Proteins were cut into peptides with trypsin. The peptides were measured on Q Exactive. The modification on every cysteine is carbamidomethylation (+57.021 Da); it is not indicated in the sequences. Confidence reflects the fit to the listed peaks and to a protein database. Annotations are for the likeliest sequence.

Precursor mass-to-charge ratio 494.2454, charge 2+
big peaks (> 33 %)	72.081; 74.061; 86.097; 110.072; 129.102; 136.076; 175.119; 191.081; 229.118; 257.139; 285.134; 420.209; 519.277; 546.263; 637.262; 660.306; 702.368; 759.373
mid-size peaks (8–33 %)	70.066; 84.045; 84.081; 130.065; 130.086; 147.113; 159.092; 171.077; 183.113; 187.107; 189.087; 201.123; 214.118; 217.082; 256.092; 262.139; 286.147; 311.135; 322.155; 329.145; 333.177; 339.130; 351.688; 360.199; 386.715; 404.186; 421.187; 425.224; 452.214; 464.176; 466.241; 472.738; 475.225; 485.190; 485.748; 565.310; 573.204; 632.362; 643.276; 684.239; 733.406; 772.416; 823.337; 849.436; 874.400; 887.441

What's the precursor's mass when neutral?
Multiplying (m/z − 1.00728) by 2 gives a neutral mass of 986.476 Da.

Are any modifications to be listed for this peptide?
The answer is no.

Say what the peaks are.
m/z 175.119: y1+
m/z 360.199: y3+
m/z 475.225: y4+
m/z 546.263: y5+
m/z 660.306: y6+
m/z 759.373: y7+
m/z 874.400: y8+
m/z 229.118: b2+
m/z 643.276: y6-NH3+
m/z 201.123: a2+
m/z 329.145: internal-DVN
m/z 72.081: V immonium
m/z 86.097: L/I immonium

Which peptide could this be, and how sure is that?
LDVNADNAR
Estimated confidence: 0.99
Not ruled out: nothing close

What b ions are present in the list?
b2.